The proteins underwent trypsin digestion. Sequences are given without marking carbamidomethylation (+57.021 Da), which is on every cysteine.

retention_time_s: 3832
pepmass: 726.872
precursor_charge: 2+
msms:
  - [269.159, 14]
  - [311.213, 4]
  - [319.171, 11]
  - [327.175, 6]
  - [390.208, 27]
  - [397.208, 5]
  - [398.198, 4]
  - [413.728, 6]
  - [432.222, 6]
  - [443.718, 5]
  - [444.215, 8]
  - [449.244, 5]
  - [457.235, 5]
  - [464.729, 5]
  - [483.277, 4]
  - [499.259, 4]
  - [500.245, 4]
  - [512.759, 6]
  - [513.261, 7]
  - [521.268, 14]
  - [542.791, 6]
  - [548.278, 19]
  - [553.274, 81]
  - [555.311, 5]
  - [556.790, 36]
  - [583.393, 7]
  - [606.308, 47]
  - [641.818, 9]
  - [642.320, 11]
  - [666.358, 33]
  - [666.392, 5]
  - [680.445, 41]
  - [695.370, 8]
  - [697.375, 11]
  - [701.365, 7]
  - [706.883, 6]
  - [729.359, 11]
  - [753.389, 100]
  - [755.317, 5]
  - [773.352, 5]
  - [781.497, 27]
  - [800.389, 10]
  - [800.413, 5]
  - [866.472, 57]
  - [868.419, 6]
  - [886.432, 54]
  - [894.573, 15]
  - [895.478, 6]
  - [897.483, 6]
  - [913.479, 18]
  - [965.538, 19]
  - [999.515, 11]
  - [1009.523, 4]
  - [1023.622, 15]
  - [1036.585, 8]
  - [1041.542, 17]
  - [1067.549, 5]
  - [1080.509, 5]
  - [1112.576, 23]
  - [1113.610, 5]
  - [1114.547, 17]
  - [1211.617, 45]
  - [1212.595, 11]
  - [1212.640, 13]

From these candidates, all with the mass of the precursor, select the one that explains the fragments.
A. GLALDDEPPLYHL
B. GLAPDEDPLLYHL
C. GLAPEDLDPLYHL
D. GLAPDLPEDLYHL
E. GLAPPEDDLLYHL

GLAPDLPEDLYHL, choice D. Matches among the b and y ions: 5 for A, 7 for B, 6 for C, 9 for D and 6 for E.

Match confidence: very high
Identified fragments: y7 (886.432), y10^2+ (606.308), y10 (1211.617), y9 (1114.547), y2 (269.159), y8 (999.515), y5-H2O (642.320), y11^2+ (641.818), y7-H2O (868.419), y3 (432.222), y7^2+ (443.718), internal-LAPD (397.208)